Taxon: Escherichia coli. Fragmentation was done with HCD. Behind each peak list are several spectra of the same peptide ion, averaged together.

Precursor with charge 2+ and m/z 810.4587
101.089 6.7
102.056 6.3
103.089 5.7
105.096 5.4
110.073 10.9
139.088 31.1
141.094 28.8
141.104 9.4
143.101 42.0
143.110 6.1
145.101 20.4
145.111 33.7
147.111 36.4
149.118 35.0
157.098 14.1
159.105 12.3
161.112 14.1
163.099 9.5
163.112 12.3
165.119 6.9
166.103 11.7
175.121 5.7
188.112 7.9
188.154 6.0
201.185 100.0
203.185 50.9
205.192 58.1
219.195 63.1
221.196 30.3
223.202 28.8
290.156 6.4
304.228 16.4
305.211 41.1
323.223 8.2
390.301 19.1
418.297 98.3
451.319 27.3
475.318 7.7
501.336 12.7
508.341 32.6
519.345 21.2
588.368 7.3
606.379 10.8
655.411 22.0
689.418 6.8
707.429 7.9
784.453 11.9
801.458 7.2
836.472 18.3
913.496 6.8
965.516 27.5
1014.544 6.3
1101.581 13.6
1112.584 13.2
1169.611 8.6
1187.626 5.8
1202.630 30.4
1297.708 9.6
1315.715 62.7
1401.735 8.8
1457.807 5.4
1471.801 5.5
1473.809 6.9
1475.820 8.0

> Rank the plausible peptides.
[iTRAQ8plex]-LTSTEEFGK[iTRAQ8plex] (confidence 99%)

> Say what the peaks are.
b1 418.297, cleaved tag 305.211, y2 508.341, y8 1202.630, b6 965.516, y1 451.319, y3 655.411, b2 519.345, a1 390.301, b5 836.472, y7 1101.581, b7 1112.584, b2-H2O 501.336, y4 784.453, b3 606.379, b8 1169.611, b4 707.429, b3-H2O 588.368, p-H2O 2+ 801.458, y5 913.496, b4-H2O 689.418, imm. E 102.056, y6 1014.544

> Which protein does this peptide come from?
Multidrug efflux pump subunit AcrB (acrB, P31224), residues 240 to 248.